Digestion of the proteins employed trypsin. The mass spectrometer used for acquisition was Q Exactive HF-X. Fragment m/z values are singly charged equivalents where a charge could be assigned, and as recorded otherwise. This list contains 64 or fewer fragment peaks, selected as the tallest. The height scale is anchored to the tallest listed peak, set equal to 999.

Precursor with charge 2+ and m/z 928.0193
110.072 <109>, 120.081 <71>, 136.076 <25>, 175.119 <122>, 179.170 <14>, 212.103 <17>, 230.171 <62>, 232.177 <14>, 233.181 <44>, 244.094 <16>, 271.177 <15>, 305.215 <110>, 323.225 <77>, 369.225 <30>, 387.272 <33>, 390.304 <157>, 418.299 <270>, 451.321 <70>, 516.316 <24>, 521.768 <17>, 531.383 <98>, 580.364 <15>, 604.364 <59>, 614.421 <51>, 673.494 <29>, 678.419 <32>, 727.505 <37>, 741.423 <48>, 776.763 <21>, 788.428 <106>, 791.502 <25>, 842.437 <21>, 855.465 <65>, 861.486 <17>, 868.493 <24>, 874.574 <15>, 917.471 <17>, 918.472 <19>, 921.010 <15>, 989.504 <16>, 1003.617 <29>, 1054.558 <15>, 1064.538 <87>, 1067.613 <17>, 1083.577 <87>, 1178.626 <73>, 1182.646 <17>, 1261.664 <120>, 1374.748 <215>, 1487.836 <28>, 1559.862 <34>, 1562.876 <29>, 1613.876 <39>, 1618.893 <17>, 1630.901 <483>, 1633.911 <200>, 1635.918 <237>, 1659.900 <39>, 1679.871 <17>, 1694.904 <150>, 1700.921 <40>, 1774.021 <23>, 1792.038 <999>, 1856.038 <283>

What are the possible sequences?
#1 [TMTpro]-ILM[Oxidation]IFEGTNEVLR | confident

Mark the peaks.
120.081 (F immonium) | 175.119 (y1) | 271.177 (y2-NH3) | 305.215 (cleaved tag) | 387.272 (y3) | 390.304 (a1) | 418.299 (b1) | 516.316 (y4) | 531.383 (b2) | 614.421 (b3-CH4SO) | 678.419 (b3) | 727.505 (b4-CH4SO) | 788.428 (y7) | 791.502 (b4) | 874.574 (b5-CH4SO) | 917.471 (y8) | 918.472 (y8 13C) | 1003.617 (b6-CH4SO) | 1064.538 (y9) | 1067.613 (b6)

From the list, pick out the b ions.
b1, b2, b3, b4 and b6.

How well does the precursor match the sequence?
Error in ppm: -0.3 (calculated m/z 928.0196).

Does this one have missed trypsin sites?
None present.

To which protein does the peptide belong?
Complex I assembly factor ACAD9, mitochondrial (ACAD9, A0A9F2R193), residues 413 to 425.